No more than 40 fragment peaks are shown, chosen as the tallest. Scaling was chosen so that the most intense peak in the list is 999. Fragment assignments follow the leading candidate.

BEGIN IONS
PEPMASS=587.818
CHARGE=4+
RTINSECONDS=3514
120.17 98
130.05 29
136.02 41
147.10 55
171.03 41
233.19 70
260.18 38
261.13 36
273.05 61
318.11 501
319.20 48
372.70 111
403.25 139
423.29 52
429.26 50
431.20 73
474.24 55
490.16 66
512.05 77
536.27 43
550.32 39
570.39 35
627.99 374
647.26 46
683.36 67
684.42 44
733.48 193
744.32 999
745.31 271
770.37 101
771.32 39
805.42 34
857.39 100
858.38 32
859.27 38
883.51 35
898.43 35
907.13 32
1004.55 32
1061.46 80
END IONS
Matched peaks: 147.10: y1; 260.18: y2; 423.29: y3; 536.27: y4; 683.36: y5; 770.37: y6; 883.51: y7; 627.99: b10++; 733.48: b12++; 907.13: b15++; 130.05: y1-NH3; 273.05: a2; 429.26: a3; 120.17: imm F; 136.02: imm Y; 771.32: y6 isotope
Shortlist:
1) HYRDLLREGNPNLSFIYLK (confidence 99%)
Modified residues: none
Share of listed intensity explained: 30%
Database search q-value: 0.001
Measured neutral mass: 2347.243 Da

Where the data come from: Digestion of the proteins employed trypsin. The instrument in this experiment was Orbitrap Fusion; ions were fragmented by HCD. Low-resolution MS/MS; allow 0.5 m/z on fragment masses.